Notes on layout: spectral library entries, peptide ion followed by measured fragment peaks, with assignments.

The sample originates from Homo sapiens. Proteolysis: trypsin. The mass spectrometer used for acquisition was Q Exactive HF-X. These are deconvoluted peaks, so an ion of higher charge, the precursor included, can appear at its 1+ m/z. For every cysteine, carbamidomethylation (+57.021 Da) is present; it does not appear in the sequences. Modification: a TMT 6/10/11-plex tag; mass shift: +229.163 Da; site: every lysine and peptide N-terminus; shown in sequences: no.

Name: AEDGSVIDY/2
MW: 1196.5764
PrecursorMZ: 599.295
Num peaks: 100
101.071 4
102.055 5 immonium E
110.071 31
112.087 2
115.087 3
120.081 20
123.044 2
133.043 2
136.076 29 immonium Y
155.082 2
156.077 3
158.093 4
159.092 2
165.055 16
166.087 8
173.129 2
173.150 4
175.119 15
176.160 2
177.103 2
182.082 31 y_1
183.113 5
184.097 2
185.093 2
185.165 3
186.153 3
188.160 4
201.124 8
213.088 3
213.122 3
213.132 6
216.066 4
223.109 3
226.119 2
229.119 12
229.167 2
230.171 55 whole tag
233.092 3
237.087 7
246.128 3
248.181 12
251.103 15
262.072 10
273.213 3 a_1
279.098 6 y_2-H2O
282.109 2
297.109 19 y_2
301.208 7 b_1
315.260 6
330.271 2
335.147 3
343.255 18
345.225 7
359.213 4
373.118 7
376.276 17
400.278 2
402.257 3 a_2
430.251 8 b_2
443.319 2
456.339 2
463.309 7
471.314 16
473.295 5
473.329 5
480.316 6
488.340 6
524.350 2
544.336 3
545.278 24 b_3
560.288 5
571.379 8
576.393 3
580.388 2
585.381 4
587.316 2
602.300 16 b_4
659.322 2
661.337 29 a_5
671.321 34 b_5-H2O
689.332 100 b_5
702.456 10
723.461 3
742.393 4
758.351 2
760.406 30 a_6
770.390 11 b_6-H2O
776.363 6
788.399 39 b_6
844.463 6
873.492 3 a_7
901.485 3 b_7
916.551 11
971.666 4
973.574 9
1016.513 5 b_8
1044.646 6
1072.644 4
1219.712 4
1638.975 7
Match confidence: confident